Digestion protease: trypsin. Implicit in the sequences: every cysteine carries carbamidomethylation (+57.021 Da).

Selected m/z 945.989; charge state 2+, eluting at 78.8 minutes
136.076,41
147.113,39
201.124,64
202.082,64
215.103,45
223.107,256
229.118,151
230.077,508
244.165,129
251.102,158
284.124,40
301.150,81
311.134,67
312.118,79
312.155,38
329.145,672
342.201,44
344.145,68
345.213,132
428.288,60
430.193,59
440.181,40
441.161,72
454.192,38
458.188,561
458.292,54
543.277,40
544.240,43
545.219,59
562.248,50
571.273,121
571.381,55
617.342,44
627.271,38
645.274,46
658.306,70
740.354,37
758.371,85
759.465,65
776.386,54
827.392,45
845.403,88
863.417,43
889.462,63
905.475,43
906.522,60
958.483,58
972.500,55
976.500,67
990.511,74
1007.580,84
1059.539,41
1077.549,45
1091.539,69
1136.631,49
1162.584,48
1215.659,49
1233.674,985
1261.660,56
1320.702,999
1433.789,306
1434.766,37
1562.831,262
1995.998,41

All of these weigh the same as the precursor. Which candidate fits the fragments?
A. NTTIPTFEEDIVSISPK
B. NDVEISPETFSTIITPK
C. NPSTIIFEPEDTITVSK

Best fit: B

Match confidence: high
Fragment matches: y1 (147.11), IS internal (201.12), a2 (202.08), DV internal (215.10), VE internal (229.12), b2 (230.08), y2 (244.17), a3 (301.15), b3-H2O (311.13), b3-NH3 (312.12), b3 (329.15), VEI internal (342.20), DVE internal (344.15), y3 (345.21), a4 (430.19), b4-H2O (440.18), b4-NH3 (441.16), b4 (458.19), y4 (458.29), a5 (543.28), PETFS internal (562.25), b5 (571.27), y5 (571.38), y11 2+ (617.34), b6 (658.31), y7 (759.47), y8 (906.52), y9 (1007.58), y11-H2O (1215.66), y11 (1233.67), y12 (1320.70), y13 (1433.79), y14 (1562.83)